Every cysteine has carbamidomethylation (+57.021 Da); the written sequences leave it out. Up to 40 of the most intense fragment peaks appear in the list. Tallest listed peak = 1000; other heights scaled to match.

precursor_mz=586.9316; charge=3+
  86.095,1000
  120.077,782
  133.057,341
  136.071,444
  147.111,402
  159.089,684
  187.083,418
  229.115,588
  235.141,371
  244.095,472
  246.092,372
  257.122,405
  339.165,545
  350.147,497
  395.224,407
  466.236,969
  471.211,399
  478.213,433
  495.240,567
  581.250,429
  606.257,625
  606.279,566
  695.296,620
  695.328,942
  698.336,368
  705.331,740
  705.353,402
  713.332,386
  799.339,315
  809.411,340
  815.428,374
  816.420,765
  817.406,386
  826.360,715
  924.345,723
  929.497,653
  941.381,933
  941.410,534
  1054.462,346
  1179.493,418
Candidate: YWQQVIDMNDYQR (confidence 0.99)
Chemical formula: C78H111N21O24S
Monoisotopic mass: 1757.7832 Da
Error: -5.8 ppm
Matched intensity: 37%
Cleavages seen: 7 of 12
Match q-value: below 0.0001
Precursor neutral mass: 1757.773 Da
Order not fixed by the main ion series: Y1-W2, M8-D10, Y11-R13
Fragment assignments: 466.24 y3; 826.36 y6; 941.38 y7; 1054.46 y8; 350.15 b2; 478.21 b3; 606.26 b4; 705.33 b5; 924.35 y7-NH3; 581.25 p-NH3 3+; 86.10 L/I immonium; 159.09 W immonium

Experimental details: organism=Homo sapiens. Protease for the digest: trypsin. MS instrument: TripleTOF 5600.